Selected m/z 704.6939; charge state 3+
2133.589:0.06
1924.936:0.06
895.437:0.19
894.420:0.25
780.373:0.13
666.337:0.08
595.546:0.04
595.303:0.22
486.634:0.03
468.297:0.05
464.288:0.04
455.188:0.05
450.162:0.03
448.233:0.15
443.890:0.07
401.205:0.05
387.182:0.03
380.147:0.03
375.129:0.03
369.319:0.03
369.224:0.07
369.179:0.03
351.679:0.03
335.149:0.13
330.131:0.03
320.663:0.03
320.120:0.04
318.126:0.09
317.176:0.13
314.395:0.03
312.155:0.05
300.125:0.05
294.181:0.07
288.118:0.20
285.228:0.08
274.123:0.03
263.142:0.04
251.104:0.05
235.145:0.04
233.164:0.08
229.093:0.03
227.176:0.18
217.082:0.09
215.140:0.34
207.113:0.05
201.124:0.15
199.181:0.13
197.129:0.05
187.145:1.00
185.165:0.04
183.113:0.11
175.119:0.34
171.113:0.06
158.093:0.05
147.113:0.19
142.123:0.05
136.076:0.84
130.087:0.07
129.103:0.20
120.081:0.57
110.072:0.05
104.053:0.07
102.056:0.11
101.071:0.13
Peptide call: TIISEAVYNNLNNAFIC(cam)R (prob. 90%)
Chemical formula: C92H146N26O29S; Calculated monoisotopic mass: 2111.0470 Da; Matched intensity: 69%; Bonds covered: 8 of 17; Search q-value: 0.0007; Protein match: Guanylate cyclase domain-containing protein (HMPREF9195_00536, A0AA87NSV4)
Assignments: 102.06: immonium E, 120.08: immonium F, 136.08: immonium Y, 158.09: y_1-NH3, 171.11: internal-AV, 175.12: y_1, 183.11: internal-IS-H2O, 187.15: a_2, 197.13: b_2-H2O, 199.18: internal-II-CO, 201.12: internal-IS, 215.14: b_2, 217.08: internal-SE, 227.18: internal-II, 229.09: internal-NN, 274.12: internal-IC(cam), 288.12: internal-SEA, 318.13: y_2-NH3, 335.15: y_2, 401.21: internal-ISEA, 448.23: y_3, 595.30: y_4, 666.34: y_5, 780.37: y_6, 894.42: y_7

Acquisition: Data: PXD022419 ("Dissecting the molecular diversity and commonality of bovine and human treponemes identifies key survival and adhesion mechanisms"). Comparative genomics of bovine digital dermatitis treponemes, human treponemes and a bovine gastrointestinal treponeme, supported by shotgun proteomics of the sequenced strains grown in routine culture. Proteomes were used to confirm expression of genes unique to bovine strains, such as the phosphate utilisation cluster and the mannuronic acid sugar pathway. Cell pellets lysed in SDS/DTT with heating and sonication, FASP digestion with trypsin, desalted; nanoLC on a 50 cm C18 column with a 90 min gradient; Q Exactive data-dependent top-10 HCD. Protein cleavage by trypsin. Recorded on Q Exactive.